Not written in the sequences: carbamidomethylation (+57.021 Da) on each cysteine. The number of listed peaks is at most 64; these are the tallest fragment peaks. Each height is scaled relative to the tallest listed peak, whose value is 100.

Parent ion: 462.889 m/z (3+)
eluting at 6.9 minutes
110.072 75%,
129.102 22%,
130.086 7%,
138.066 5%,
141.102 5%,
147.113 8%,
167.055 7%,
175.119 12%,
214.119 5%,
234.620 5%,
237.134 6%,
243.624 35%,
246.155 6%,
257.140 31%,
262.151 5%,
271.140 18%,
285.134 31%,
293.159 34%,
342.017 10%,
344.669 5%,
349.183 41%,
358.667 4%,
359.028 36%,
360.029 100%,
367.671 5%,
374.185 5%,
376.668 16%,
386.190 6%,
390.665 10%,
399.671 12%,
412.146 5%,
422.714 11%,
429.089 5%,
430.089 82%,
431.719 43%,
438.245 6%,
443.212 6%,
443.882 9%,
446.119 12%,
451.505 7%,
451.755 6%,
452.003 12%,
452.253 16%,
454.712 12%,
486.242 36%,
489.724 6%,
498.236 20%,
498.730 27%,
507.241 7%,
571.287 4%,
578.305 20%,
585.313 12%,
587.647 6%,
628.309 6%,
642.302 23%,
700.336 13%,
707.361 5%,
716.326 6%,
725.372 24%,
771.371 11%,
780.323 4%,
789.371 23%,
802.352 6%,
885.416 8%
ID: MK[+114.0429]QNADVHSSR (0.99)
Chemical formula: C54H91N21O20S
Theoretical neutral mass: 1385.6470 Da
Bonds covered: 10 of 10
Protein match: Ribosomal protein l24 (A0A0F7SYS0)
Residues: 1-11
Neutral mass: 1385.645 Da
Fragment assignments: 110.07 Imm-H; 175.12 y1; 234.62 y4-H2O²⁺; 243.62 y4²⁺; 262.15 y2; 293.16 y5²⁺; 349.18 y3; 374.19 b2; 386.19 y7²⁺; 443.21 y8²⁺; 486.24 y4; 498.24 y9-H2O²⁺; 498.73 y9-NH3²⁺; 507.24 y9²⁺; 585.31 y5; 628.31 y10²⁺; 700.34 y6; 771.37 y7; 802.35 b6; 885.42 y8
Probably mixed in: HFGM[+15.9949]GPHK, 2+, precursor 463.72. Ions: 147.11 y1; 285.13 b2; 438.25 y4; 642.30 y6; 780.32 b7; 789.37 y7

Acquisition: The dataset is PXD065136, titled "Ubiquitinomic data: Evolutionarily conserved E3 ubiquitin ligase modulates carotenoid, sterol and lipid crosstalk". Taxonomy: Phaffia rhodozyma. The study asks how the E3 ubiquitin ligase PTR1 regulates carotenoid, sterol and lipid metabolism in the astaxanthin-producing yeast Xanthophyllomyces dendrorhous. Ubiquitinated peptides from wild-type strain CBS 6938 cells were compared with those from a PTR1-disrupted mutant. The sample: strain: CBS 6938; material: cells; time: 12 h culture; extract: K-ε-GG ubiquitin remnant peptide enrichment. enzyme=trypsin. How were the spectra acquired? On Q Exactive HF-X, using HCD.